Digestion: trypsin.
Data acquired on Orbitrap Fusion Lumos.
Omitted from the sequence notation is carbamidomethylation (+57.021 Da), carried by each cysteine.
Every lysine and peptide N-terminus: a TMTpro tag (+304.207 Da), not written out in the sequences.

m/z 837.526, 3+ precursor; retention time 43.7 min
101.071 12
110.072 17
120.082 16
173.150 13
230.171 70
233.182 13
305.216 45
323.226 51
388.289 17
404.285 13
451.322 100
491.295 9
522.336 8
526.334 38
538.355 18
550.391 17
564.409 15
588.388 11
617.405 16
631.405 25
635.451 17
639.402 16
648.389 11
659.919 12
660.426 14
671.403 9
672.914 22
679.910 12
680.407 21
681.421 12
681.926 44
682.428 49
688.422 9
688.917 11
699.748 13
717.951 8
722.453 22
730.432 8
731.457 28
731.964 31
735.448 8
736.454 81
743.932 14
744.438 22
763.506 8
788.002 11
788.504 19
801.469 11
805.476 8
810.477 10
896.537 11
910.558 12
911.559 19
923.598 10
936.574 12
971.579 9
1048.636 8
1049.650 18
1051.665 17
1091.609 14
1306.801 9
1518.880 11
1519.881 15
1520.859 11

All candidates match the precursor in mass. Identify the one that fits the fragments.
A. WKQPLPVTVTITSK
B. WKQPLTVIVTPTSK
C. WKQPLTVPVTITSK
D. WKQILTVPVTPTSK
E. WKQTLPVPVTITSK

B, which is WKQPLTVIVTPTSK. Counting the matched b and y ions gives 10 for A, 14 for B, 12 for C, 10 for D and 11 for E.

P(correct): 99%
Assigned peaks: {"Imm-Q": 101.071, "intact tag": 305.216, "y1": 451.322, "b1": 491.295, "b3++": 526.334, "y2": 538.355, "b5++": 631.405, "y3": 639.402, "b6-H2O++": 672.914, "b6++": 681.926, "b6++ 13C": 682.428, "b7-H2O++": 722.453, "b7++": 731.457, "b7++ 13C": 731.964, "y4": 736.454, "b8++": 788.002, "b8++ 13C": 788.504, "b2": 923.598, "y6": 936.574, "y7": 1049.650, "b3": 1051.665}